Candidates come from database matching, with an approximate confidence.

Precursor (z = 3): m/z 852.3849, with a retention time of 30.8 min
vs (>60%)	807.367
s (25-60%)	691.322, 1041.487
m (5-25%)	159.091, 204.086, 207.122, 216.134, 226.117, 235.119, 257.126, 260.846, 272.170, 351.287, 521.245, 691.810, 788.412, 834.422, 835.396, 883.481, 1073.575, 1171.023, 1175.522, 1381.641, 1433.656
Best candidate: SKSEQQVEEEPGWPHPQSC[+57.0215]STK 60%
Observed mass: 2554.133 Da
Marked peaks: immonium W at 159.091; b2+ at 216.134; internal PQ at 226.117; internal PH at 235.119; internal QQ at 257.126; y9++ at 521.245; y12++ at 691.322; y7+ at 807.367; y9+ at 1041.487; y12+ at 1381.641

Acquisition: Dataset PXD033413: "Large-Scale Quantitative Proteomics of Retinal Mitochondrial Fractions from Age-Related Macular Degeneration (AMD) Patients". Species: Homo sapiens. Sample details: material: retinal pigment epithelium, organelle-enriched fraction; clinical group: early AMD (Minnesota Grading System stage 2). The digest was prepared with trypsin. Acquisition was done on Orbitrap Fusion Lumos.